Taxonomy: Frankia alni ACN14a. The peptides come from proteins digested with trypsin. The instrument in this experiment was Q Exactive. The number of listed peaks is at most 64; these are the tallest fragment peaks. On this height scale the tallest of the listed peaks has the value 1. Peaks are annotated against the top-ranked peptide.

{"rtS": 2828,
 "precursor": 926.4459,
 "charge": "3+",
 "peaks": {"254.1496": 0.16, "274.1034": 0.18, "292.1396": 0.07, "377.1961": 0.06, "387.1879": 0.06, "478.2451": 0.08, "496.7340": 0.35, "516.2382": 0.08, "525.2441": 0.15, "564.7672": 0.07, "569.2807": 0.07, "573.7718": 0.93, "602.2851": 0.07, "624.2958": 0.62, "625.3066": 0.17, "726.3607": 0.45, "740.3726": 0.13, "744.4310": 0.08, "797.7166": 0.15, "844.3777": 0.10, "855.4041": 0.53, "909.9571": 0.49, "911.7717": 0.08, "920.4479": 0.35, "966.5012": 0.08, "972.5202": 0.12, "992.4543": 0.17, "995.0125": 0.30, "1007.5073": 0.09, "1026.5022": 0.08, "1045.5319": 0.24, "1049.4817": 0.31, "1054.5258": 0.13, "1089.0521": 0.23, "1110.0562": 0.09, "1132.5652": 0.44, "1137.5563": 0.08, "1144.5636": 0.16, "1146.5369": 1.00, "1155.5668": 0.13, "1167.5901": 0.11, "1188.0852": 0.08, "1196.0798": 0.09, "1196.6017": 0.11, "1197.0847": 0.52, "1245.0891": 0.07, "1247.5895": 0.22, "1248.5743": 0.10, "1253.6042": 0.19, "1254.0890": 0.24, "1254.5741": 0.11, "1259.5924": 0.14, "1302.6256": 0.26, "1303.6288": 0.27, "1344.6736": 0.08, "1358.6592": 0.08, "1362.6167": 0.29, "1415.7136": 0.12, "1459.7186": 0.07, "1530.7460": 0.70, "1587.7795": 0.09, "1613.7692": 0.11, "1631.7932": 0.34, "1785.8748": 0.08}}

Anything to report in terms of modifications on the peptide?
No, there is none to report.

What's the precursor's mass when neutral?
(m/z − 1.00728) × 3 = 2776.316 Da.

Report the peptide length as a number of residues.
It contains 25 residues.

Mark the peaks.
- 377.20: y3 +AMR
- 478.25: y4 +T
- 625.31: y5 +F
- 726.36: y6 +T
- 855.40: y7 +E
- 992.45: y8 +H
- 496.73: y8++
- 1049.48: y9 +G
- 525.24: y9++
- 1146.54: y10 +P
- 573.77: y10++
- 1247.59: y11 +T
- 624.30: y11++
- 1362.62: y12 +D
- 1045.53: y18++
- 1110.06: y19++ +E
- 1196.08: y21++ +GD
- 1253.60: y22++ +D
- 387.19: b4
- 844.38: b8
- 1054.53: b10 +PI
- 1155.57: b11 +T
- 1302.63: b12 +F
- 1415.71: b13 +I
- 1530.75: b14 +D
- 1631.79: b15 +T
- 1785.87: b17 +PG
- 1026.50: b19++ +HE
- 516.24: y9-H2O++
- 564.77: y10-H2O++
- 909.96: y16-H2O++
- 1245.09: y22-NH3++
- 254.15: b3-H2O
- 1137.56: b11-H2O
- 569.28: b11-H2O++
- 1613.77: b15-H2O
- 920.45: prec-H2O+++
- 292.14: int. PGH
- 1303.63: b12 isotope

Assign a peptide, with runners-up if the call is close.
ATVDGDERPITFIDTPGHETFTAMR, confident, 99%

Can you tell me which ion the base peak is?
The peak at m/z 1146.5369 comes from y10, that is, the last 10 residues (PGHETFTAMR), charge 1+.

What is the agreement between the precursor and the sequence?
Using the theoretical m/z of 926.4448, one obtains an error of +1.2 ppm.